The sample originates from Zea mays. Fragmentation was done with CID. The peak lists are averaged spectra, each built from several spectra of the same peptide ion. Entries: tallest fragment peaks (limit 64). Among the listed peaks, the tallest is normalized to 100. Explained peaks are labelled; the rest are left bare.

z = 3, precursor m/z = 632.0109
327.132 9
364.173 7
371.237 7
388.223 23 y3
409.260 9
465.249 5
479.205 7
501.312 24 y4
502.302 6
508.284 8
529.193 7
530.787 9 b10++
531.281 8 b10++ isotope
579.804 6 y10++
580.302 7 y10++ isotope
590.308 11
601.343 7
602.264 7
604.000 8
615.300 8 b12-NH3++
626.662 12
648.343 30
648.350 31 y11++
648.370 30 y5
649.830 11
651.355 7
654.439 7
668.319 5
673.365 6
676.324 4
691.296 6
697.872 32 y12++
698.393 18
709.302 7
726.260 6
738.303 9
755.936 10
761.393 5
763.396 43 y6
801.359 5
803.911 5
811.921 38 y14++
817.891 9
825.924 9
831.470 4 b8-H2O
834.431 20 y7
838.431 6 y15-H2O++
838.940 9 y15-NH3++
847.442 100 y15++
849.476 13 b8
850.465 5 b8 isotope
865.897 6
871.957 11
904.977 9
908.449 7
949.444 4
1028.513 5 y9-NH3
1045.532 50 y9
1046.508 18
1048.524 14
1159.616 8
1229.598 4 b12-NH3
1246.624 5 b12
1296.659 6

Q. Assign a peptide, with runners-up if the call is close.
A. SLADLVHLPNADFLVNR, 99%

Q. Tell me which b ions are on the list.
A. b8, b10 and b12.

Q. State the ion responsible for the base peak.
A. The peak at m/z 847.442 comes from y15++, that is, the last 15 residues (ADLVHLPNADFLVNR), charge 2+.

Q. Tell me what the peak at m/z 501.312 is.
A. m/z 501.312 is assigned as y4, that is, the last 4 residues (LVNR), charge 1+.

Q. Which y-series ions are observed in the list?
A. y3, y4, y5, y6, y7, y9, y10, y11, y12, y14 and y15.